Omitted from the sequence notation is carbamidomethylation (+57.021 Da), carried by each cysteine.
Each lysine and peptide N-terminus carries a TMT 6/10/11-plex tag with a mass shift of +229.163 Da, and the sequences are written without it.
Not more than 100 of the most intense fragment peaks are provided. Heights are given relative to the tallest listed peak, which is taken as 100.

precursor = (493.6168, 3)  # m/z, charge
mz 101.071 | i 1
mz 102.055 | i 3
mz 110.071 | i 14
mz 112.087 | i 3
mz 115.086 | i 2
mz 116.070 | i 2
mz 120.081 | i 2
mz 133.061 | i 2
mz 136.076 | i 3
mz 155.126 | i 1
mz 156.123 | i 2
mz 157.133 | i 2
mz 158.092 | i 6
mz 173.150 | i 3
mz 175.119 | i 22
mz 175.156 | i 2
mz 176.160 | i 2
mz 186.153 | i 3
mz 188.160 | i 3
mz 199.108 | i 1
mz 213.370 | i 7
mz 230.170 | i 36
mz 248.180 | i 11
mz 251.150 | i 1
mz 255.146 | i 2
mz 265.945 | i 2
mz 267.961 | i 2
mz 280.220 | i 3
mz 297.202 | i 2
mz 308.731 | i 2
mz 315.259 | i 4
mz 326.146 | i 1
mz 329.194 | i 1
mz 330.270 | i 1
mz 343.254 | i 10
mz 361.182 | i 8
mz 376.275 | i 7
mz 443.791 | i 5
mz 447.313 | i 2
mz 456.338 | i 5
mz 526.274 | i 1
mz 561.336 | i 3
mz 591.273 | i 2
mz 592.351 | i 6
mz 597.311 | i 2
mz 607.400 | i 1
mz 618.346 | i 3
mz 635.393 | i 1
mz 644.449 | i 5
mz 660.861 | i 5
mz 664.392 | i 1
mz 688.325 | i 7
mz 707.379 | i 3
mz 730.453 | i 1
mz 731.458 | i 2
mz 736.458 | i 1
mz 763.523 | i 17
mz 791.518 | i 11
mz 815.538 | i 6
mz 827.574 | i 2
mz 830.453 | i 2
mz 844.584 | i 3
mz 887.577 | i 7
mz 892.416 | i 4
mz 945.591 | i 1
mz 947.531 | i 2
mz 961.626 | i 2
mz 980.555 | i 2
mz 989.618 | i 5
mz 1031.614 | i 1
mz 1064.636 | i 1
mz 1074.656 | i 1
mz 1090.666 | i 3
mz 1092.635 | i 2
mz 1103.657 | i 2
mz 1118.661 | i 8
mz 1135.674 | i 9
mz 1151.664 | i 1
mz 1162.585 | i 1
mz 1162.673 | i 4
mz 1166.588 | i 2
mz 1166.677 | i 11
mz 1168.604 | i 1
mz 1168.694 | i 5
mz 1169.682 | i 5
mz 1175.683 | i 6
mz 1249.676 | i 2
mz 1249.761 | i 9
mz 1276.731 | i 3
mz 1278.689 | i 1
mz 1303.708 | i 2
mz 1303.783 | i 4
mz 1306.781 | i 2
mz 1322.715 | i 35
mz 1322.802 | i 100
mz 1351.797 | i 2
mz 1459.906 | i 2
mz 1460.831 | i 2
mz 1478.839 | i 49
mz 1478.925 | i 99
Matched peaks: 102.055: Imm-E; 112.087: Imm-R-NH3; 120.081: Imm-F; 158.092: y1-NH3; 175.119: y1; 230.170: intact tag; 361.182: y3; 591.273: y5; 644.449: b2; 688.325: y6; 763.523: a3; 791.518: b3; 892.416: y8; 961.626: a5; 989.618: b5; 1090.666: a6; 1118.661: b6; 1175.683: b7; 1478.839: parent
Best hit: KGFPTEGER (secure, 99%)
Formula: C60[13C]8H109N15[15N]2O19 | Precursor mass error: -0.6 ppm | Backbone bonds with an ion: 8 of 8 | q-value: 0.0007 | Protein match: rRNA methyltransferase 1, mitochondrial (MRM1, Q6IN84) | Observed mass: 1477.829 Da | Order taken from the database: none

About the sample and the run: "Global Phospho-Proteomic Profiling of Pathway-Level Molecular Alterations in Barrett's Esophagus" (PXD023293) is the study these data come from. Taxon: Homo sapiens. Sample details: material: esophageal biopsy; multiplexed: Barrett's esophagus, paired adjacent normal and non-Barrett's control biopsies. Digestion of the proteins employed trypsin. Measurements were performed with Q Exactive HF-X as the instrument. Where isotope peaks gave a fragment's charge, it was converted to its singly charged m/z.